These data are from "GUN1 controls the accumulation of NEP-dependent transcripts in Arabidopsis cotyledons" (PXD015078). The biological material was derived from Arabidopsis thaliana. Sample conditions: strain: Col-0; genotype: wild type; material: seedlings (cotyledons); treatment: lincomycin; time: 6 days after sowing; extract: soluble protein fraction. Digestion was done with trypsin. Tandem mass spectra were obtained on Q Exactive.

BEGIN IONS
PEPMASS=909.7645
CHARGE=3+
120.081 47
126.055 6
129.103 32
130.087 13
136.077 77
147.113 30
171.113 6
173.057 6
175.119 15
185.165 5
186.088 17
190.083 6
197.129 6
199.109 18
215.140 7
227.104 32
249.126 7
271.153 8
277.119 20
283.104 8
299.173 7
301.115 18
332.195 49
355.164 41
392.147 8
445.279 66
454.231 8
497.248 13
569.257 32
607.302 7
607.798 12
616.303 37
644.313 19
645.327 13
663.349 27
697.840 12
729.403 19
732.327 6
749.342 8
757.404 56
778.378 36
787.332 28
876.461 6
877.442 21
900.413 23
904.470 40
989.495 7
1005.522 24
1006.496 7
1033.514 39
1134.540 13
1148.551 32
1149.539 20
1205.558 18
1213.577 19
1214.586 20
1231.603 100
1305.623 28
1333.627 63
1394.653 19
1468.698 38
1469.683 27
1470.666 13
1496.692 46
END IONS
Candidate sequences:
1. GGRPEFIFEDGQYPEQVDW[Dioxidation]IGQK (90%)
Mods: dioxidation on W19 | Formula: C123H175N31O40 | Share of listed intensity explained: 88% | Bond coverage: 17 of 22 | Order taken from the database: G1-R3, P4-E5, E15-Q16, G21-Q22
Fragment annotation: 120.081 F immonium; 129.103 y1-H2O; 130.087 y1-NH3; 136.077 b3++; 147.113 y1; 171.113 IG internal; 173.057 DG internal; 186.088 GQ internal; 199.109 PE-CO internal; 227.104 PE internal; 249.126 b5++; 271.153 b3; 277.119 EF internal; 299.173 IGQ internal; 301.115 DGQ internal; 332.195 y3; 355.164 PEQ internal; 392.147 FED internal; 445.279 y4; 454.231 PEQV internal; 497.248 b5; 569.257 PEQVD internal; 607.302 y10-H2O++; 607.798 y10-NH3++; 616.303 y10++; 644.313 b6; 663.349 y5; 697.840 y11++; 729.403 a7; 757.404 b7; 778.378 y6; 787.332 PEQVDW[Dioxidation] internal; 877.442 y7; 904.470 b8; 1005.522 a9; 1033.514 b9; 1134.540 y9; 1148.551 b10; 1205.558 b11; 1213.577 y10-H2O; 1214.586 y10-NH3; 1231.603 y10; 1305.623 a12; 1333.627 b12; 1394.653 y11; 1468.698 a13; 1496.692 b13